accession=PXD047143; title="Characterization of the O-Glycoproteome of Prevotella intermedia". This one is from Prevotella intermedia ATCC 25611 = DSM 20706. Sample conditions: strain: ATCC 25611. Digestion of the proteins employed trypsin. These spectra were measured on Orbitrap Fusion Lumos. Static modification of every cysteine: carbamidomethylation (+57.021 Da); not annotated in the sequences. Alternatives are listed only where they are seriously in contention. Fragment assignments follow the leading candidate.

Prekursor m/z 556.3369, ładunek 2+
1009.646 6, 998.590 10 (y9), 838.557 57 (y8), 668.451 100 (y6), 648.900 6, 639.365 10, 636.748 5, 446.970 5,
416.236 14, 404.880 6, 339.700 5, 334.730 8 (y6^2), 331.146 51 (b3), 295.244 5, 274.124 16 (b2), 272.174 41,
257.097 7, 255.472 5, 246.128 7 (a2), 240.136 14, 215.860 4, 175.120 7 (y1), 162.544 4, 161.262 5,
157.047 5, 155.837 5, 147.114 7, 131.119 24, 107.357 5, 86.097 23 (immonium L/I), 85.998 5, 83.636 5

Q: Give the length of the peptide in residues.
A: Residue count: 10.

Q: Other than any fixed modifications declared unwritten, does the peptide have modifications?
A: No modifications to list.

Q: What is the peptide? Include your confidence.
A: LCGLPGLILR
Certainty: 0.99
Other possibilities: none in contention

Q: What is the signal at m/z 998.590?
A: m/z 998.590, ion y9, the last 9 residues (CGLPGLILR), charge 1+.

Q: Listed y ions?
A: y1, y6, y8 and y9.

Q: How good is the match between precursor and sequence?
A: theoretical_mz=556.3364; error=+0.8 ppm.

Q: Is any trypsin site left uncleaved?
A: None.